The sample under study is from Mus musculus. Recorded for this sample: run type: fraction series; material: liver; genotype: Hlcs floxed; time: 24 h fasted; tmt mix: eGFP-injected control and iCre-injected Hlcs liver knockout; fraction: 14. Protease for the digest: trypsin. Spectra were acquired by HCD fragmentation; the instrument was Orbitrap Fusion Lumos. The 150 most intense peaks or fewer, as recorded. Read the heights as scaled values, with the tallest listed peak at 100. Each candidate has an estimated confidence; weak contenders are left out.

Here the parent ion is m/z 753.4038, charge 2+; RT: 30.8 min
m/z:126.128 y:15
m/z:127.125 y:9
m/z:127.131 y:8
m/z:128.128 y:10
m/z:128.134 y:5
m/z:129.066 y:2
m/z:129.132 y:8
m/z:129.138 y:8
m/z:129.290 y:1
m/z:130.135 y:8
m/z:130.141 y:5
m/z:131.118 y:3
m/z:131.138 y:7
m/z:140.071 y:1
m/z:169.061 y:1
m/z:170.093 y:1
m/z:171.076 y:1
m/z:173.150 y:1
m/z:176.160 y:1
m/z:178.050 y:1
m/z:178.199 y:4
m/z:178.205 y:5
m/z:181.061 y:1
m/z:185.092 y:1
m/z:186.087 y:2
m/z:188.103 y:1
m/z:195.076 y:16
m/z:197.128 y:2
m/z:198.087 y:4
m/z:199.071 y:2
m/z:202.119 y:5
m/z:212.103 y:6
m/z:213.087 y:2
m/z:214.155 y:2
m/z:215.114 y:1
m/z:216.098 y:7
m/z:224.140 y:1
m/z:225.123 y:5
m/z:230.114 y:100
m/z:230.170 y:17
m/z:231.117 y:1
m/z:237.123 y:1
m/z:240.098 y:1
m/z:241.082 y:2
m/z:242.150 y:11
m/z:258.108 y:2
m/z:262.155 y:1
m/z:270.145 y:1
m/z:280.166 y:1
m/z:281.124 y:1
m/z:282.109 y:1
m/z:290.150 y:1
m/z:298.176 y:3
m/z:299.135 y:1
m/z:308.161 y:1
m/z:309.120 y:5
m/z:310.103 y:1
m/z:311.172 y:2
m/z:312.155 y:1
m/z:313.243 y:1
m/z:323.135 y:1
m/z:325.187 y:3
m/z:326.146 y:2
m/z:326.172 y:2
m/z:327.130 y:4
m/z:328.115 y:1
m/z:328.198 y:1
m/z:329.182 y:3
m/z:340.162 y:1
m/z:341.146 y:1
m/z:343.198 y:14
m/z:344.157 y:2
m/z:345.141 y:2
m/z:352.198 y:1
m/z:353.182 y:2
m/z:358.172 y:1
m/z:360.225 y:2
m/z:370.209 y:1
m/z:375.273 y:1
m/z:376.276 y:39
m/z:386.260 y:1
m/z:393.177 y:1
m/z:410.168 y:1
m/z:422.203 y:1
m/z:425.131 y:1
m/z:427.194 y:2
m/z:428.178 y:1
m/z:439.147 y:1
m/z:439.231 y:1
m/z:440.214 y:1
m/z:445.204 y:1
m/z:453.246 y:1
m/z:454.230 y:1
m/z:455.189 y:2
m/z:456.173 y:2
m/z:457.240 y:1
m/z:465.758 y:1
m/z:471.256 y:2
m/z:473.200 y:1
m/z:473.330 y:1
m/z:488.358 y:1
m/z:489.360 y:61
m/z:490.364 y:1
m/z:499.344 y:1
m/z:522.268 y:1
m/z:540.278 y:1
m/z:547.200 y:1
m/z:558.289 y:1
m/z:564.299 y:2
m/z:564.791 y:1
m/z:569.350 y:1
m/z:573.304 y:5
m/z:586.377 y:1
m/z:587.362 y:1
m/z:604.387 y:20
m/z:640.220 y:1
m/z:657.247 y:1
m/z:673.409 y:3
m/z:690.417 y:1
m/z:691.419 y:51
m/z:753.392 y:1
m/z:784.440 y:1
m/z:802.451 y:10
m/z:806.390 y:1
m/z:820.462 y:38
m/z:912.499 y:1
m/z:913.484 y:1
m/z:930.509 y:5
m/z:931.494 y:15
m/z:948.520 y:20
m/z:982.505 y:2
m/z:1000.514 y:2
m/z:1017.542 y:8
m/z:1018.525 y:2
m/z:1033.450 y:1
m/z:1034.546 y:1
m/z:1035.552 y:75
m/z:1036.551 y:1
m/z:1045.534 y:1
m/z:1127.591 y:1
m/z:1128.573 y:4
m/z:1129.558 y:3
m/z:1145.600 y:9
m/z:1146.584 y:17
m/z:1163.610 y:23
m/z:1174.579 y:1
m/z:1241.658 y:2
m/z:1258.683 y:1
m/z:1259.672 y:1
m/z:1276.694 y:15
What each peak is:
y1 +K[TMT6plex] 376.276
y2 +L 489.360
y3 +D 604.387
y4 +S 691.419
y5 +E 820.462
y6 +Q 948.520
y7 +S 1035.552
y8 +Q 1163.610
y9 +I 1276.694
b2 +TQ 230.114
b3 +I 343.198
b4 +Q 471.256
b5 +S 558.289
y3-H2O 586.377
y3-NH3 587.362
y4-H2O 673.409
y5-H2O 802.451
y6-H2O 930.509
y6-NH3 931.494
y6-H2O^2+ 465.758
y7-H2O 1017.542
y7-NH3 1018.525
y8-H2O 1145.600
y8-NH3 1146.584
y8-H2O^2+ 573.304
y9-H2O 1258.683
b2-H2O 212.103
b2-NH3 213.087
b3-H2O 325.187
b3-NH3 326.172
b4-H2O 453.246
b4-NH3 454.230
b5-H2O 540.278
a2 202.119
internal QS-CO 188.103
internal QS-H2O 198.087
internal QI-CO 214.155
internal QS 216.098
internal QE-H2O 240.098
internal QI 242.150
internal QE 258.108
internal IQS-H2O 311.172
internal QSQ-H2O 326.146
internal SQE-H2O 327.130
internal IQS 329.182
internal QSQ 344.157
internal SQE 345.141
internal QIQ 370.209
internal QIQS 457.240
internal QSQE 473.200
tag ion 230.170
reporter 126.128
reporter 127.125
reporter 127.131
reporter 128.128
reporter 128.134
reporter 129.132
reporter 129.138
reporter 130.135
reporter 130.141
reporter 131.138
b2 iso1 231.117
y2 iso1 490.364
y7 iso1 1036.551
Likeliest peptide: TQIQSQESDLK[TMT6plex] 0.99
Mods: a TMT 6/10/11-plex tag on K11; Molecular formula: C60[13C]4H109N16[15N]O24; Theoretical neutral mass: 1504.7936 Da; Precursor mass error: -0.4 ppm; Matched intensity: 84%; Protein match: Epidermal growth factor receptor substrate 15-like 1 (Eps15l1, Q60902); Position in protein: 480-490; Taxon: Mus musculus; Order not shown by the fragments: T1-Q2